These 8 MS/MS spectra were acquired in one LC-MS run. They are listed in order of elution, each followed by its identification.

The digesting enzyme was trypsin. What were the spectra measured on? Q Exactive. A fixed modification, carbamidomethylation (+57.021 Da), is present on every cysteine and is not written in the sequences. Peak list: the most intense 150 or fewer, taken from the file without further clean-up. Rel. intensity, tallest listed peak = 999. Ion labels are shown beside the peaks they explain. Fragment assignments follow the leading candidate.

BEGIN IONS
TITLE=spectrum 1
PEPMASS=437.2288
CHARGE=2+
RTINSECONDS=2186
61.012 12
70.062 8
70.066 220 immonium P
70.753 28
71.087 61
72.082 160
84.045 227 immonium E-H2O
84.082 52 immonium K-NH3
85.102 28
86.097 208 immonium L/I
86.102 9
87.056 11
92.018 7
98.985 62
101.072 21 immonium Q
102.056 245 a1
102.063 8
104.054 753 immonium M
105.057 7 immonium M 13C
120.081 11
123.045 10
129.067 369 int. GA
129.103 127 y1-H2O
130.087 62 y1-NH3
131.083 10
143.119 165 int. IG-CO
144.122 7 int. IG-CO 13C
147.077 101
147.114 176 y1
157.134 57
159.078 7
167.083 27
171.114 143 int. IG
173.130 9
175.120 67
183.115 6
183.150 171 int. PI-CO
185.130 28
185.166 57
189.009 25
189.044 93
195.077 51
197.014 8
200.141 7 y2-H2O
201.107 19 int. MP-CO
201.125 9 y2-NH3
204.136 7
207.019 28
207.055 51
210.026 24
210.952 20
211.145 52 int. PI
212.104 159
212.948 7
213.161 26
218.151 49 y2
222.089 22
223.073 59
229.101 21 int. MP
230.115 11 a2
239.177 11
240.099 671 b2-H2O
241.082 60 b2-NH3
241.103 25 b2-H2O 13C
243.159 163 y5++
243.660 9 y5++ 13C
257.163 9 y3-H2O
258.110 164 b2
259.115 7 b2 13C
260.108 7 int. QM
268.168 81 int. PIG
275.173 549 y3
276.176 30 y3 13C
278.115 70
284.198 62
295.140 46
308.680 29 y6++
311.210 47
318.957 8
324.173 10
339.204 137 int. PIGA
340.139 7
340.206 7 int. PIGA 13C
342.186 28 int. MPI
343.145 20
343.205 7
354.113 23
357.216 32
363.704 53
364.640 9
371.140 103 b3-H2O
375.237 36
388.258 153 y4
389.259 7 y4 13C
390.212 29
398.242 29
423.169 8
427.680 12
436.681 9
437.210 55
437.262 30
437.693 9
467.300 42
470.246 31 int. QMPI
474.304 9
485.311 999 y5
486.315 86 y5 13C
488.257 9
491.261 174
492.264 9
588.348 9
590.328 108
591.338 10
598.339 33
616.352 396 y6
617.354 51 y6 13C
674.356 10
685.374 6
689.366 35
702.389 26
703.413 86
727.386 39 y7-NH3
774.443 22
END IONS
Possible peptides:
1) EQMPIGAK | 99%
Precursor mass error: +0.5 ppm
Cleavages seen: 6 of 7
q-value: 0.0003

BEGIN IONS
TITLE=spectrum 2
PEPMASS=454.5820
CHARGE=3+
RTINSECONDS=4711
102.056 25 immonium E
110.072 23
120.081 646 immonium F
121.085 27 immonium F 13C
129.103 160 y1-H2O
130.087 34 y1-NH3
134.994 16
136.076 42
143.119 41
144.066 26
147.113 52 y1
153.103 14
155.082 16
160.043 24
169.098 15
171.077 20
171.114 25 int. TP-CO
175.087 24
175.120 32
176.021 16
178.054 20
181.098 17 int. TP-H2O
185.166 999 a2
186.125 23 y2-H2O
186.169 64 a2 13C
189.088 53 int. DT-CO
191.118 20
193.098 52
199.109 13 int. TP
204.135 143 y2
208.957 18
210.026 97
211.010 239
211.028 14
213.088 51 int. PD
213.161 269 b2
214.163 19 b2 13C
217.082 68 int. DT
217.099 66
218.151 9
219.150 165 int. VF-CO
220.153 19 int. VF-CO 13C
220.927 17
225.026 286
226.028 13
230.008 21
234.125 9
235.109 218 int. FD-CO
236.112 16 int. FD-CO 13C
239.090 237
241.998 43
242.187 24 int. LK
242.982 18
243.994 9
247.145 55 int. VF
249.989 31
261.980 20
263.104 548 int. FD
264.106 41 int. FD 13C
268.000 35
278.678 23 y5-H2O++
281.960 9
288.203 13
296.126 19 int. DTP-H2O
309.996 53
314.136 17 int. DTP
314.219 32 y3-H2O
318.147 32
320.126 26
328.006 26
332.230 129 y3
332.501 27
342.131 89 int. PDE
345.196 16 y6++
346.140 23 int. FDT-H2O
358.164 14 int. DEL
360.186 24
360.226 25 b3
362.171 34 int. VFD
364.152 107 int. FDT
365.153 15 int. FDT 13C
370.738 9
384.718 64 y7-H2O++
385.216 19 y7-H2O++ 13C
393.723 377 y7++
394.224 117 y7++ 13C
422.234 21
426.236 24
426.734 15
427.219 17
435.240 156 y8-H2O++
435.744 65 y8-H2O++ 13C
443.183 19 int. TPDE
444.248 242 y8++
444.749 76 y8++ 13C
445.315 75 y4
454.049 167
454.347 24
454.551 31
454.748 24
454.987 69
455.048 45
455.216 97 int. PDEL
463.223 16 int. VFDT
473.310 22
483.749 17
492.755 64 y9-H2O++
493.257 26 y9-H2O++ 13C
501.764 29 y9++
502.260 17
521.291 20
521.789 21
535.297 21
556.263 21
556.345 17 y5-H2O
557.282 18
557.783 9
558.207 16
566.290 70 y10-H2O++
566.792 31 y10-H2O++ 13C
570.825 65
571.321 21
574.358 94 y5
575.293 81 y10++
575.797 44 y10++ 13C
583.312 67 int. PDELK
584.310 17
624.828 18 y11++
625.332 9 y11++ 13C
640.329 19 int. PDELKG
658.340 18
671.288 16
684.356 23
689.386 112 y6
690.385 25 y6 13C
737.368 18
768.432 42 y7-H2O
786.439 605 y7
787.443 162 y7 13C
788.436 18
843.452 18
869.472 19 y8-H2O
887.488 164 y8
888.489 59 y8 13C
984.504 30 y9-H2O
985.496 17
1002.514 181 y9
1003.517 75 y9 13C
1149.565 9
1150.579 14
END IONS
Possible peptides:
1) IVFDTPDELKGK | 99%
Precursor mass error: +0.2 ppm
Cleavages seen: 11 of 11
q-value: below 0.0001

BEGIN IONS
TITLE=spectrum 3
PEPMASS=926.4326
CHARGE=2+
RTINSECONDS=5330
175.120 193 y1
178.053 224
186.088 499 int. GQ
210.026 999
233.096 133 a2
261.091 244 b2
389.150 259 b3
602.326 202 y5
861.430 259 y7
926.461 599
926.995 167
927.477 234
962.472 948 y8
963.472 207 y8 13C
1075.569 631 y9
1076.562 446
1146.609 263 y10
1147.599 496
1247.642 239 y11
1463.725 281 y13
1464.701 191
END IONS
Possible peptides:
1) MEQTDTALTQMGQLER | 99%
Precursor mass error: +0.2 ppm
Cleavages seen: 9 of 15
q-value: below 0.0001

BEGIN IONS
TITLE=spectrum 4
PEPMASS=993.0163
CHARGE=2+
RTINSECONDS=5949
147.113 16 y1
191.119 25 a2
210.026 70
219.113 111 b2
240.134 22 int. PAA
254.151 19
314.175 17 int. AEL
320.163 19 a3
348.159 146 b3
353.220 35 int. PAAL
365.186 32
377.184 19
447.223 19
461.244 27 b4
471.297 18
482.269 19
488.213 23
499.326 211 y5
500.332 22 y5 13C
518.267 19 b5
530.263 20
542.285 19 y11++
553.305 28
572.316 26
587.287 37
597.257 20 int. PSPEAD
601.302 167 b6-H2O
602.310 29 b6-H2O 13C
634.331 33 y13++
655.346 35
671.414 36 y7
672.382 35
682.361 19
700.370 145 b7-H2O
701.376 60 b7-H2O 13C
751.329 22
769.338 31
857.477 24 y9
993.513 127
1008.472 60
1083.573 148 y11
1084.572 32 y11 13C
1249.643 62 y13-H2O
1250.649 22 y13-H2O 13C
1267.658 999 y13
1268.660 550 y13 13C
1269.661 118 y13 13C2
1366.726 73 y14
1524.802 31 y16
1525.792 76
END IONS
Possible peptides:
1) FAELGTVPSPEADATPAALK | 99%
Precursor mass error: +1.4 ppm
Cleavages seen: 11 of 19
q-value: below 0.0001

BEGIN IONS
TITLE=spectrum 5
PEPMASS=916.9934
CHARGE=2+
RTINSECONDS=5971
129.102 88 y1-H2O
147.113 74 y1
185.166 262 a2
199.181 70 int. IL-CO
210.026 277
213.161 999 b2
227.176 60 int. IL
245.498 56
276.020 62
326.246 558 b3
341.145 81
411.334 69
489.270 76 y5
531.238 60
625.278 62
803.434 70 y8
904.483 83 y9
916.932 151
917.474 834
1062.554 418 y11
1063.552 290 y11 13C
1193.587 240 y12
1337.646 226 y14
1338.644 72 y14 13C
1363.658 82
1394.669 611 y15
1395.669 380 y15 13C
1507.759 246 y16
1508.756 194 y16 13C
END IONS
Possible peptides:
1) LVILGGSMGTTSLNADGVK | 99%
Precursor mass error: +0.5 ppm
Cleavages seen: 10 of 18
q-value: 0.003

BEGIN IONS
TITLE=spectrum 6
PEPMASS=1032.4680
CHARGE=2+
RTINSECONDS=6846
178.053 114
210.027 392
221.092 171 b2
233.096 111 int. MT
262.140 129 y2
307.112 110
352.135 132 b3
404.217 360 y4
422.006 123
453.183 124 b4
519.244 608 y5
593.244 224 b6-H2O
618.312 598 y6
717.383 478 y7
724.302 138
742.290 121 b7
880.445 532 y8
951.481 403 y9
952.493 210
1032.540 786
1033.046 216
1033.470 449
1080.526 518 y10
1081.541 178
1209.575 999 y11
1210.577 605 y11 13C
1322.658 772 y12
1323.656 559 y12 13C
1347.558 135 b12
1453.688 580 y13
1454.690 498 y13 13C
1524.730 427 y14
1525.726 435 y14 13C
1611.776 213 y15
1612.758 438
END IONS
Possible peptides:
1) YGMTSAMIEEAYVVDAADK | 99%
Precursor mass error: -0.6 ppm
Cleavages seen: 15 of 18
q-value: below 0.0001

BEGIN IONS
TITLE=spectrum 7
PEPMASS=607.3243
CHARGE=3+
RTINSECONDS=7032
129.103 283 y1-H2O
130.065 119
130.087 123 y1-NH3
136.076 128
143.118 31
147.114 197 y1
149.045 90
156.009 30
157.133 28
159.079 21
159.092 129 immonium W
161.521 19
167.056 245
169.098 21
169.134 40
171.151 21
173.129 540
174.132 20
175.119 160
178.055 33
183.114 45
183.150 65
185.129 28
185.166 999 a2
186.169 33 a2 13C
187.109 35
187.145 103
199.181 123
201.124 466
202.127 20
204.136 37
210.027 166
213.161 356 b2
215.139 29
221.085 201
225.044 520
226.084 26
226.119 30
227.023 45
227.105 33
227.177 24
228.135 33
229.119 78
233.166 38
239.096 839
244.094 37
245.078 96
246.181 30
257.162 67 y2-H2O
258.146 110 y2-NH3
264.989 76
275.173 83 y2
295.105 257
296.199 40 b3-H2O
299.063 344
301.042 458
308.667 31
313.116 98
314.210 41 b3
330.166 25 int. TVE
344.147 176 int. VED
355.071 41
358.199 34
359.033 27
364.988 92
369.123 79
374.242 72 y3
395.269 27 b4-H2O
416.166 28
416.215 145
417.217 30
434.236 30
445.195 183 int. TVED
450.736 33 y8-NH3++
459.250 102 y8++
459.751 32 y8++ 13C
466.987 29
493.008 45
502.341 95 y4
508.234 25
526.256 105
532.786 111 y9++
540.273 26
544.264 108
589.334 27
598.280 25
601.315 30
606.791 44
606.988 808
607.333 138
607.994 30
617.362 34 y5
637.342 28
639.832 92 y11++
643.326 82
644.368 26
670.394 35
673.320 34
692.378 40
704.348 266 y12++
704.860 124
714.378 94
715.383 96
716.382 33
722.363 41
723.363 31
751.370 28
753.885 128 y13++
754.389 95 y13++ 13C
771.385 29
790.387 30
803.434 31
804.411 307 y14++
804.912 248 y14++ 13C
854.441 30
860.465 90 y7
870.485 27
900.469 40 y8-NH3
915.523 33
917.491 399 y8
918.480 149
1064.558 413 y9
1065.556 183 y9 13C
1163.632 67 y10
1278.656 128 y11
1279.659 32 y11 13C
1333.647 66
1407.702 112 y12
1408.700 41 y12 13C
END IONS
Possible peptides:
1) LVTVEDVFGGWDKVQK | 99%
Precursor mass error: -0.3 ppm
Cleavages seen: 13 of 15
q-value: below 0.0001

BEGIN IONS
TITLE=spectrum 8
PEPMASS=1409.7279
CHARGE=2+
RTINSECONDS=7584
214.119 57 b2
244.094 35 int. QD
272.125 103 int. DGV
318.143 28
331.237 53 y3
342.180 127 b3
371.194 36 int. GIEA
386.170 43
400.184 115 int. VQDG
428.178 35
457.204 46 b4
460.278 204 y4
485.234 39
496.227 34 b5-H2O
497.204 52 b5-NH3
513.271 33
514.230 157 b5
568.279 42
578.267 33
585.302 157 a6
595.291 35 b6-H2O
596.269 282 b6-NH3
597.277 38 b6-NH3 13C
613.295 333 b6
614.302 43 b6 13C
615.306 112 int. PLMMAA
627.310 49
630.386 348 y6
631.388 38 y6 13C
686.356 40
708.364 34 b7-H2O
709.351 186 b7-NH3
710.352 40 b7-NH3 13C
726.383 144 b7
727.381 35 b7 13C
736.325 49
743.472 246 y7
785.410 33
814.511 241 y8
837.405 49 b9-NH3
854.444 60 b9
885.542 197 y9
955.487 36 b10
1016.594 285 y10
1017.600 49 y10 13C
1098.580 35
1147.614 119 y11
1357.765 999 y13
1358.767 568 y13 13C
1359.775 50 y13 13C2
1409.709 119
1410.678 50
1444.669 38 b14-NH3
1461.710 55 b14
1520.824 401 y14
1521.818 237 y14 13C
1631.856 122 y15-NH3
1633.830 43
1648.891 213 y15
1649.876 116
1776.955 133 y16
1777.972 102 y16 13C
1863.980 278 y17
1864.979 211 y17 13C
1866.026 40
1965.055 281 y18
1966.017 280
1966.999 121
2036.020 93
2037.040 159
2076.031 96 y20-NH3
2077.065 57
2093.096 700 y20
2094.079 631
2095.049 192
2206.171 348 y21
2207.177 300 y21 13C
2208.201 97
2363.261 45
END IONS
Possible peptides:
1) NVQDGVIGATSQQYPLMMAALGIEAIK | 99%
Precursor mass error: +0.3 ppm
Cleavages seen: 20 of 26
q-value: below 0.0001